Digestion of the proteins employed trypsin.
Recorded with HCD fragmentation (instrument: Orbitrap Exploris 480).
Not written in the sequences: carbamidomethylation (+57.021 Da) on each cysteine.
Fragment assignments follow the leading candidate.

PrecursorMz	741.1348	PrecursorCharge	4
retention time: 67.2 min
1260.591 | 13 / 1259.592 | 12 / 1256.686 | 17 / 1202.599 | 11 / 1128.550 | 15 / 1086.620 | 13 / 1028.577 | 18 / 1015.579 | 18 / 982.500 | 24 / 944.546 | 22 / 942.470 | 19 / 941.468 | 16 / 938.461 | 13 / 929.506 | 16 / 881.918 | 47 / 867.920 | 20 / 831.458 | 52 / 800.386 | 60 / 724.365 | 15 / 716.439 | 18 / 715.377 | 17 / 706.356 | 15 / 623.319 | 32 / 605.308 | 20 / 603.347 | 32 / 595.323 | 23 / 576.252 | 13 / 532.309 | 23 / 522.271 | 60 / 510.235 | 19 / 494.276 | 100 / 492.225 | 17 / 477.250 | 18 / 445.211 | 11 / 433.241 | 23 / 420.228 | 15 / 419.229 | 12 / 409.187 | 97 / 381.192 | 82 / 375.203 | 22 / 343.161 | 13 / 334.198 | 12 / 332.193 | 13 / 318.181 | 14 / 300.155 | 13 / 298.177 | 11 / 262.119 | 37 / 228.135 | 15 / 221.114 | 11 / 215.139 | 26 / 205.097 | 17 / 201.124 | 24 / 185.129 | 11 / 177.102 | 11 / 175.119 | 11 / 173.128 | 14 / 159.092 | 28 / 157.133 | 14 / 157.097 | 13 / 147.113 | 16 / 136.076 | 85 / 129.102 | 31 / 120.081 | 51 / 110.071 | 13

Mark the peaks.
* 147.113 = y1+
* 332.193 = y4+
* 433.241 = y5+
* 532.309 = y6+
* 603.347 = y7+
* 831.458 = y9+
* 944.546 = y10+
* 1015.579 = y11+
* 1086.620 = y12+
* 201.124 = b2+
* 715.377 = b6+
* 800.386 = b15++
* 881.918 = b16++
* 938.461 = b17++
* 129.102 = y1-H2O+
* 173.128 = a2+
* 300.155 = internal AID
* 419.229 = internal YLAA
* 110.071 = immonium H
* 136.076 = immonium Y

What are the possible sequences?
ISHTYIKPEEASDAGYLAAIDLAVTGGAK
Reliability: very strong, 99%